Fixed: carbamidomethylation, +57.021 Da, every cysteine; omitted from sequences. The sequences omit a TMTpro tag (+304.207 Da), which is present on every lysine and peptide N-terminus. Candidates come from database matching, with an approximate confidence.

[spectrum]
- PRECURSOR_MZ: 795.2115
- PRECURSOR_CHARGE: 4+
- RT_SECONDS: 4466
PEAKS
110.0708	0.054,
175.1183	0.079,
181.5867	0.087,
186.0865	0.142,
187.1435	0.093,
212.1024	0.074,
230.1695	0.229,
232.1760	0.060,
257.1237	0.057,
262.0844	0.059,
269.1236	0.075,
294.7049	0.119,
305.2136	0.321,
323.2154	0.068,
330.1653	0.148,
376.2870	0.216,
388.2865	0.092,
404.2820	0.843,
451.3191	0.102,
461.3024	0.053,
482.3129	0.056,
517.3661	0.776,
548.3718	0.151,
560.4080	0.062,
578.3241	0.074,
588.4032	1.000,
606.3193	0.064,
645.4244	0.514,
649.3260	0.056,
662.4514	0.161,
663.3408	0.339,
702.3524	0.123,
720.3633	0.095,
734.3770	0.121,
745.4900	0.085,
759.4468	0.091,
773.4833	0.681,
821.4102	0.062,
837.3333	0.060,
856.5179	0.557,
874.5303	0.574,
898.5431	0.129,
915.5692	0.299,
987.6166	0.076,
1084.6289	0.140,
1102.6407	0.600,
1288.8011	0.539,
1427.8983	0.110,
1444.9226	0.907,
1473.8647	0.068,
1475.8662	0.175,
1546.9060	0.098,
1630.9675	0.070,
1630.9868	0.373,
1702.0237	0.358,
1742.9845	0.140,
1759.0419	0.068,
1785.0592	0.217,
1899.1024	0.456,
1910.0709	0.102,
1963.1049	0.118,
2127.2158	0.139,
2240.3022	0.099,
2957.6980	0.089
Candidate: VLAGQTLDINM(ox)AGEPKPNRPK
Certainty: 0.99
PTMs: oxidation on M11 | Chemical formula: C121[13C]21H240N32[15N]6O40S | Monoisotopic mass: 3176.8161 Da | Error: +0.2 ppm | Cleavages seen: 15 of 20 | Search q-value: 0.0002 | Measured neutral mass: 3176.817 Da | Stretches of unproven order: N10-M11, G13-E14, P15-K16, P17-R19
Peak labels:
internal GQ 186.09
internal PN 212.10
internal AGQ 257.12
internal NM(ox) 262.08
intact tag 305.21
internal TLD 330.17
a1 376.29
b1 404.28
y1 451.32
y7^3 482.31
b2 517.37
y2 548.37
a3 560.41
b3 588.40
b4 645.42
a5 745.49
b5 773.48
b6-18 856.52
b6 874.53
y5-17 898.54
y5 915.57
b7 987.62
b8-18 1084.63
b8 1102.64
y7-17 1427.90
y7 1444.92
y9 1630.99
y10 1702.02
y11-64 1785.06
y12-64 1899.10
y12 1963.10
y14-64 2127.22
y15-64 2240.30

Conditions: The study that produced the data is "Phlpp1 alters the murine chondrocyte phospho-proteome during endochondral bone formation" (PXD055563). The sample is from Mus musculus. Conditions of this sample: material: chondrocytes; extract: total protein (unenriched); fraction: 03. The digestion used trypsin. The instrument used was Orbitrap Fusion Lumos.